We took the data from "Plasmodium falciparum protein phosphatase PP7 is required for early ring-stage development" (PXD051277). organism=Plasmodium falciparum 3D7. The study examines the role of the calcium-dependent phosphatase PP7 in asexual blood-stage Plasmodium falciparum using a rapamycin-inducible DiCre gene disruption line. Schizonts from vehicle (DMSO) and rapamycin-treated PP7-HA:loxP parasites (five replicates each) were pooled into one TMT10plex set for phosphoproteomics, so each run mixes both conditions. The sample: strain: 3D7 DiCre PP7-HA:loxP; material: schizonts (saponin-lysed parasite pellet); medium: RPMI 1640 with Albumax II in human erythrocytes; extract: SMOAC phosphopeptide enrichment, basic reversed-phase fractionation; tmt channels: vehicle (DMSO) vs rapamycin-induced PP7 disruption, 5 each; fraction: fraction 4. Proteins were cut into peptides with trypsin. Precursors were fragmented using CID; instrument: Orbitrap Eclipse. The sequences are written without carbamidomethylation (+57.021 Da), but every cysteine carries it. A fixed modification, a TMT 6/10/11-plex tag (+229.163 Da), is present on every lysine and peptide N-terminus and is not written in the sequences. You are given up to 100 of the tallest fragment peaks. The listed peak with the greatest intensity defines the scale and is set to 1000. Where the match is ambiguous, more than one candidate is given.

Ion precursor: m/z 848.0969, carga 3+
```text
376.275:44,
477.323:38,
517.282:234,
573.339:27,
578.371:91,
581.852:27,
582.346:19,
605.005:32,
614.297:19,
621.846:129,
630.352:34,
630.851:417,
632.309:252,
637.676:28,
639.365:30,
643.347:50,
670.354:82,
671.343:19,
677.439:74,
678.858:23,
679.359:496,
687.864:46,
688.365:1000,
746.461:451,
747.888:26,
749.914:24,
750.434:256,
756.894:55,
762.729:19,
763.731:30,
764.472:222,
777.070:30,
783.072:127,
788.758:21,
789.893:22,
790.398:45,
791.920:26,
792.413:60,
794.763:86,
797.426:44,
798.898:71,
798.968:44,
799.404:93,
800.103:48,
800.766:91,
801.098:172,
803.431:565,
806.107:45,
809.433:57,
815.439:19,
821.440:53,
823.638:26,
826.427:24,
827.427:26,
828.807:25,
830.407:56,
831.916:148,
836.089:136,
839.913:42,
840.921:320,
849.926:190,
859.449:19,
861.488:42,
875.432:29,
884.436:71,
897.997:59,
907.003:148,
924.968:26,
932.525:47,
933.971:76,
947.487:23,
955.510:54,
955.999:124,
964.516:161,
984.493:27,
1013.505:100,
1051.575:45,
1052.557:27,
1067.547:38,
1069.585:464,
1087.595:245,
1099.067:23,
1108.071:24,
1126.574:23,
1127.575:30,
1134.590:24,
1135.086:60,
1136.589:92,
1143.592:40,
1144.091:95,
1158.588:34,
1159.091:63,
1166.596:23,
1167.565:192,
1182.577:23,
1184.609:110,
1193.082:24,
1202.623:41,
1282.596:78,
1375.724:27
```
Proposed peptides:
1. TADDRKDDHADS[Phospho]VTTK: 99%
PTMs: phosphorylation on S12; Chemical formula: C94[13C]12H176N26[15N]3O40P; Calculated mass: 2541.2681 Da; Precursor error: +0.3 ppm; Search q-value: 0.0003; Protein: RNA-binding protein, putative (PF3D7_1110400, Q8IIQ7); Order not fixed by the main ion series: T1-D3, R5-K6
Fragment ions: 376.275 -> y1, 477.323 -> y2, 517.282 -> b3, 573.339 -> b6++, 578.371 -> y3, 614.297 -> b4-H2O, 621.846 -> b7-H2O++, 630.851 -> b7++, 632.309 -> b4, 677.439 -> y4, 679.359 -> b8-H2O++, 688.365 -> b8++, 746.461 -> y5-H3PO4, 747.888 -> b9-H2O++, 756.894 -> b9++, 792.413 -> b10++, 815.439 -> p-H3PO4+++, 826.427 -> y5-H2O, 840.921 -> b11-H2O++, 849.926 -> b11++, 861.488 -> y6-H3PO4, 884.436 -> b12-H3PO4++, 907.003 -> y12-H3PO4++, 932.525 -> y7-H3PO4, 933.971 -> b13-H3PO4++, 955.999 -> y12++, 964.516 -> y13-H3PO4++, 984.493 -> b14-H3PO4++, 1013.505 -> y13++, 1069.585 -> y8-H3PO4, 1167.565 -> y8, 1184.609 -> y9-H3PO4, 1282.596 -> y9, 1375.724 -> b8